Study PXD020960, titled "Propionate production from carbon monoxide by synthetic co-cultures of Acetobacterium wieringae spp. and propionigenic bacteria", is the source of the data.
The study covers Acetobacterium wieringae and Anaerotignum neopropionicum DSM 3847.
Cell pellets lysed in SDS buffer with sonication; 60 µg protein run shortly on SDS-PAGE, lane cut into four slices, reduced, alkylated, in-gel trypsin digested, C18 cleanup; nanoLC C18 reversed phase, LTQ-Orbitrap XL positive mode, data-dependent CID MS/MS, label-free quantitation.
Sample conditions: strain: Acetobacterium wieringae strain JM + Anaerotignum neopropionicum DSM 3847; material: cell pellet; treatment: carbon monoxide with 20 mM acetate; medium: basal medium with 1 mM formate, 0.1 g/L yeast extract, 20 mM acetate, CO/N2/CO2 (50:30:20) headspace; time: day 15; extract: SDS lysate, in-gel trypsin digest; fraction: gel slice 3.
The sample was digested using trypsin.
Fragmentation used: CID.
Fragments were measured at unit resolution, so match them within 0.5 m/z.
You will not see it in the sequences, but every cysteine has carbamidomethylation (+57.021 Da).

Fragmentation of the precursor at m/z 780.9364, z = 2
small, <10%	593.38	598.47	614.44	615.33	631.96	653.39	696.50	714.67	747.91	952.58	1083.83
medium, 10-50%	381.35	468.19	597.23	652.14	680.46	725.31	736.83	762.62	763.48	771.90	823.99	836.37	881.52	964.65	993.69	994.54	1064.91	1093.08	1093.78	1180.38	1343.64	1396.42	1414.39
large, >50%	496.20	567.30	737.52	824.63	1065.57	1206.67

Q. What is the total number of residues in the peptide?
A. It contains 15 residues.

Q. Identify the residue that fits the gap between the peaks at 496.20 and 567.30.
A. The observed gap, 71.10, agrees with the residue mass of alanine (A), 71.04.

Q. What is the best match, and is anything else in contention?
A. AALVLEQVGLADYAK
Match confidence: very strong

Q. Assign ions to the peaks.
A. y7 = 737.52, b11 = 1065.57, b8 = 824.63, y4 = 496.20, y5 = 567.30, y11 = 1206.67, b10 = 994.54, y6 = 680.46, y8 = 836.37, b9 = 881.52, y9 = 964.65, y10 = 1093.78, b7 = 725.31, y3 = 381.35, b12 = 1180.38, b6 = 597.23, b5 = 468.19, prec-H2O++ = 771.90, b13 = 1343.64, y12++ = 653.39

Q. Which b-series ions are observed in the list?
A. b5, b6, b7, b8, b9, b10, b11, b12 and b13.